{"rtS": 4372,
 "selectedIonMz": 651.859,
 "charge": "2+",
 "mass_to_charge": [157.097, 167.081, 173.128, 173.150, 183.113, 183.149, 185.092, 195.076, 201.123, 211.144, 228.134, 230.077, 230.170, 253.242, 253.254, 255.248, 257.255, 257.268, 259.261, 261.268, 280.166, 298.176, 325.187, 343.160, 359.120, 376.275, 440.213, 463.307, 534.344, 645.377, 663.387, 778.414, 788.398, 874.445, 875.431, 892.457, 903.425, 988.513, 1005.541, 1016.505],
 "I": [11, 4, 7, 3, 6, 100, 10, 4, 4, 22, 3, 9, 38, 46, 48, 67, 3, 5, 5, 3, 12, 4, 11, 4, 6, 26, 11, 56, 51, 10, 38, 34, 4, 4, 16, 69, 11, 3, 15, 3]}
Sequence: LSPINDEASK(tmt)
Chance of being right: 0.99
PTMs: a TMT 6/10/11-plex tag on K10; Elemental formula: C53[13C]4H96N13[15N]O20; Calculated monoisotopic mass: 1301.7030 Da; Backbone bonds with an ion: 8 of 9; Source protein: Vitellogenin (MGAL_10B083961, A0A8B6F3S5); Species: Mytilus galloprovincialis; Neutral mass: 1301.703 Da
Marked peaks: 183.149 [internal PI-28]; 892.457 [y6]; 463.307 [y2]; 534.344 [y3]; 230.170 [whole tag]; 663.387 [y4]; 778.414 [y5]; 376.275 [y1]; 211.144 [internal PI]; 875.431 [y6-17]; 1005.541 [y7]; 280.166 [b3-18]; 325.187 [internal PIN]; 440.213 [internal PIND]; 157.097 [internal SP-28]; 185.092 [internal SP]; 645.377 [y4-18]; 230.077 [internal ND]; 173.128 [a2]; 183.113 [b2-18]; 359.120 [internal NDE]; 343.160 [internal IND]; 298.176 [b3]; 167.081 [internal SP-18]; 201.123 [b2]; 874.445 [y6-18]; 988.513 [y7-17]; 228.134 [internal IN]

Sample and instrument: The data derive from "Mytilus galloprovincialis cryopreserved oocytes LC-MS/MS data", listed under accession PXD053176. Sampled organism(s): Mytilus galloprovincialis. Experimental condition: material: oocytes; multiplexed conditions: seawater control, DMSO 1.5 M, ethylene glycol 1.5 M, each cryoprotectant with flash freezing or monitored slow freezing; fraction: 1. The protein sample was treated with trypsin for digestion. These spectra were measured on LTQ Orbitrap Elite.